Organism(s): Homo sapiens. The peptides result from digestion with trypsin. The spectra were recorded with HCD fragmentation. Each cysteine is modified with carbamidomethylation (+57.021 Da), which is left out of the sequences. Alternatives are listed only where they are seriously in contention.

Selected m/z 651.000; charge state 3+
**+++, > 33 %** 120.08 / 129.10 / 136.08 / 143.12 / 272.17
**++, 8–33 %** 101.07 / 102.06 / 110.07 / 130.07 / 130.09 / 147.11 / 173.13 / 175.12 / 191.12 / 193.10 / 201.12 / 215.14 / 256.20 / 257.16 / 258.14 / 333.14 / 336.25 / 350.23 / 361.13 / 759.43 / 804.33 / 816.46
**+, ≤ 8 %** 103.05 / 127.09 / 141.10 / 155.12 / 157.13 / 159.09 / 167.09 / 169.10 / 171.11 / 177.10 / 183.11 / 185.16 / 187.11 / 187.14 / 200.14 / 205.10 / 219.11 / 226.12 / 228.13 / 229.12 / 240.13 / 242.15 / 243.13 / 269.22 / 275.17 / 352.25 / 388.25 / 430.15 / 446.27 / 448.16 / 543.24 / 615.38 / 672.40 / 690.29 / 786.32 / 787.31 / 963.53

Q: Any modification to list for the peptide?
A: Yes, modified as follows: carbamylation on the N-terminus.

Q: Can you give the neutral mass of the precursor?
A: M = (m/z − 1.00728) × 3 = 1949.978 Da.

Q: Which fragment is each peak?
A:
101.07,Q immonium
102.06,E immonium
120.08,F immonium
129.10,y1-H2O
130.09,y1-NH3
147.11,y1
159.09,W immonium
228.13,internal GGL
257.16,y2-H2O
258.14,y2-NH3
275.17,y2
333.14,a2
361.13,b2
388.25,y3
430.15,b3-H2O
448.16,b3
543.24,b4-H2O
615.38,y6
672.40,y7
690.29,b5
759.43,y8
786.32,b6-H2O
787.31,b6-NH3
804.33,b6
816.46,y9
963.53,y10

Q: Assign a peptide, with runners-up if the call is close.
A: (carb)-MWSIENIAFGSGGGLLQK 90%

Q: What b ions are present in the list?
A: b2, b3, b5 and b6.